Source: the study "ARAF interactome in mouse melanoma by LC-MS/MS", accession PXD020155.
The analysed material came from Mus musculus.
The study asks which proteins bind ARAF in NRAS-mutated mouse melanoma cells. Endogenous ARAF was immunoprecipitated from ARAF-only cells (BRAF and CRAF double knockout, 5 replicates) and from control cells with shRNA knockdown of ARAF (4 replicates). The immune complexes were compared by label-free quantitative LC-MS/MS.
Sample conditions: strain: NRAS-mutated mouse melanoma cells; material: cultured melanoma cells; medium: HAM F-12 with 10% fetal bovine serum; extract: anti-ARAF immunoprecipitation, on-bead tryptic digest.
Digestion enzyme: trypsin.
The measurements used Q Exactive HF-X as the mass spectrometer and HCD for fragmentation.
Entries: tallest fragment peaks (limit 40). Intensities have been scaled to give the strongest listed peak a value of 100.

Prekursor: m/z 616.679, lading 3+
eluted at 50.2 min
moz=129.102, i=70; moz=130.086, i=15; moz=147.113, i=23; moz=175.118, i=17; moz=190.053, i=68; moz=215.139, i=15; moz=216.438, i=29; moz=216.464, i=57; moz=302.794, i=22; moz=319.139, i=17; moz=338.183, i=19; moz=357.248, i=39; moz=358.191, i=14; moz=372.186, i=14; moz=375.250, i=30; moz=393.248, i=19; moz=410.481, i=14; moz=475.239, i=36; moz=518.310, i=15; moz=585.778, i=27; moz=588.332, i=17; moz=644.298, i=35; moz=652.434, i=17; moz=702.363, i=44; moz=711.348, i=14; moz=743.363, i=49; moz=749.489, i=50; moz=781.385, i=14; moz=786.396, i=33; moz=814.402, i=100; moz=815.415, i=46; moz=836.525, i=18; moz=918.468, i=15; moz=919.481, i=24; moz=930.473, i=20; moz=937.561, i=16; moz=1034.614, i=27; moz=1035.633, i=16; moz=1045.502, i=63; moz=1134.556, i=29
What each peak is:
  129.102 y1-H2O
  130.086 y1-NH3
  147.113 y1
  357.248 y3
  372.186 b7 2+
  375.250 y7 2+
  393.248 internal-PPVV
  644.298 b6
  652.434 y6
  743.363 b7
  749.489 y7
  786.396 b16-NH3 2+
  814.402 b8
  836.525 y8
  937.561 y9
  1034.614 y10
Interpretation: TGREAEVAPTSPPVVPLK - 99%
PTMs: none | Elemental formula: C82H138N22O26 | Calculated monoisotopic mass: 1847.0153 Da | Intensity explained: 46% | Bond coverage: 9 of 17 | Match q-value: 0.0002 | From protein: KAT8 regulatory NSL complex subunit 1 (Kansl1, Q80TG1) | Protein's organism: Mus musculus | Measured neutral mass: 1847.015 Da | Order taken from the database: T1-E6, P13-V15, P16-L17